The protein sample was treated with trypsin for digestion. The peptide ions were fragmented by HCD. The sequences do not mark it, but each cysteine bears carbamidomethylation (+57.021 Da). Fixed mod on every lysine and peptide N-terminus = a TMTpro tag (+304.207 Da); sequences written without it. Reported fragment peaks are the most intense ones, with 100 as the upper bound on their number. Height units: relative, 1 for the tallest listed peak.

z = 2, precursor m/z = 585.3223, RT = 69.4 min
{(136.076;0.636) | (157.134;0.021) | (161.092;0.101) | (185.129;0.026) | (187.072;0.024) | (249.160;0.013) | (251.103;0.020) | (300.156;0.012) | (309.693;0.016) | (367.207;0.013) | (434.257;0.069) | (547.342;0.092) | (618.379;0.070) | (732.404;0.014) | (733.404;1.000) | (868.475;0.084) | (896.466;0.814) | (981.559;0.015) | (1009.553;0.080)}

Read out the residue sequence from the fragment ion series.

Precursor: m/z 585.3223; charge: 2+; neutral mass: 1168.630 Da.

b series, read from the N-terminus, starting from a proton (1.007):
b1 434.257: +433.250 = E with the terminal +304.21
b2 547.342: +113.085 = L/I
b3 618.379: +71.037 = A
b4 733.404: +115.025 = D
b5 896.466: +163.062 = Y
b6 1009.553: +113.087 = L/I
Mass difference, last b ion to MH+ minus H2O: 142.07 = perhaps A + A

What the steps support is ELADYL<142.07>; they leave the rest open. L = Leu or Ile.

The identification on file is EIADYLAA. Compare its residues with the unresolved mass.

142.07: AA, 142.074 by calculation
Calculated mass 1168.630 Da; observed 1168.630 Da.

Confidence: confident
Peak assignments: 136.076 [imm Y], 157.134 [IA-CO internal], 161.092 [y2], 185.129 [IA internal], 187.072 [AD internal], 300.156 [IAD internal], 434.257 [b1], 547.342 [b2], 618.379 [b3], 733.404 [b4], 868.475 [a5], 896.466 [b5], 981.559 [a6], 1009.553 [b6]